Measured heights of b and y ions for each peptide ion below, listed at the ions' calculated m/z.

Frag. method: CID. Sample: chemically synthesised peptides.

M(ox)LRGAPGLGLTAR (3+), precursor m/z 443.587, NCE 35
- 175.119=1 (y_1)
- 230.648=2 (y_4^2+)
- 246.156=6 (y_2)
- 259.158=4 (y_5^2+)
- 315.700=4 (y_6^2+)
- 321.673=2 (b_6^2+)
- 347.204=27 (y_3)
- 350.184=4 (b_7^2+)
- 392.737=34 (y_8^2+)
- 406.726=100 (b_8^2+)
- 428.256=1 (y_9^2+)
- 435.237=35 (b_9^2+)
- 460.288=13 (y_4)
- 491.779=20 (b_10^2+)
- 517.309=53 (y_5)
- 534.817=1 (y_11^2+)
- 542.303=6 (b_11^2+)
- 545.286=8 (b_5)
- 630.393=2 (y_6)
- 687.415=2 (y_7)
- 699.361=10 (b_7)
- 812.445=4 (b_8)
- 869.466=6 (b_9)

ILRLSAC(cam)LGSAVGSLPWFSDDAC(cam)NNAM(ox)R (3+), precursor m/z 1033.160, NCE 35
- 322.154=2 (y_2)
- 383.277=3 (b_3)
- 393.191=1 (y_3)
- 426.676=1 (y_7^2+)
- 464.276=1 (b_8^2+)
- 484.190=2 (y_8^2+)
- 496.361=2 (b_4)
- 507.234=4 (y_4)
- 536.303=3 (b_10^2+)
- 541.703=2 (y_9^2+)
- 571.821=5 (b_11^2+)
- 583.393=4 (b_5)
- 585.219=3 (y_10^2+)
- 621.277=11 (y_5)
- 649.866=5 (b_13^2+)
- 654.430=7 (b_6)
- 658.753=4 (y_11^2+)
- 693.382=7 (b_14^2+)
- 749.924=8 (b_15^2+)
- 751.793=5 (y_12^2+)
- 781.308=14 (y_6)
- 798.451=2 (b_16^2+)
- 800.319=100 (y_13^2+)
- 814.460=10 (b_7)
- 852.345=12 (y_7)
- 856.861=24 (y_14^2+)
- 891.490=6 (b_17^2+)
- 900.377=10 (y_15^2+)
- 927.544=12 (b_8)
- 928.888=19 (y_16^2+)
- 965.024=16 (b_18^2+)
- 967.372=14 (y_8)
- 978.422=15 (y_17^2+)
- 984.566=12 (b_9)
- 1008.540=8 (b_19^2+)
- 1013.941=21 (y_18^2+)
- 1057.457=2 (y_19^2+)
- 1066.054=3 (b_20^2+)
- 1071.598=8 (b_10)
- 1082.399=14 (y_9)
- 1085.968=8 (y_20^2+)
- 1123.567=9 (b_21^2+)
- 1142.635=19 (b_11)
- 1159.086=7 (b_22^2+)
- 1169.431=34 (y_10)
- 1222.525=5 (y_22^2+)
- 1241.703=20 (b_12)
- 1258.044=3 (y_23^2+)
- 1296.123=6 (b_24^2+)
- 1298.725=8 (b_13)
- 1301.560=3 (y_24^2+)
- 1316.499=23 (y_11)
- 1353.144=3 (b_25^2+)
- 1358.102=4 (y_25^2+)
- 1385.757=9 (b_14)
- 1388.663=4 (b_26^2+)
- 1436.152=2 (y_26^2+)
- 1462.180=5 (b_27^2+)
- 1498.841=45 (b_15)
- 1502.579=4 (y_12)
- 1595.894=1 (b_16)
- 1599.631=81 (y_13)
- 1712.716=3 (y_14)
- 1781.973=2 (b_17)
- 1856.769=4 (y_16)

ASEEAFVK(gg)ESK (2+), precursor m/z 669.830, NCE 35
- 234.145=10 (y_2)
- 288.119=4 (b_3)
- 363.187=20 (y_3)
- 417.162=12 (b_4)
- 426.235=1 (y_6^2+)
- 461.753=2 (y_7^2+)
- 488.199=14 (b_5)
- 488.740=3 (b_8^2+)
- 526.275=3 (y_8^2+)
- 553.262=1 (b_9^2+)
- 590.796=18 (y_9^2+)
- 605.325=100 (y_4)
- 634.312=14 (y_10^2+)
- 635.267=20 (b_6)
- 704.394=68 (y_5)
- 734.336=26 (b_7)
- 851.462=99 (y_6)
- 922.499=56 (y_7)
- 976.473=18 (b_8)
- 1051.542=24 (y_8)
- 1105.516=14 (b_9)
- 1180.584=5 (y_9)
- 1192.548=12 (b_10)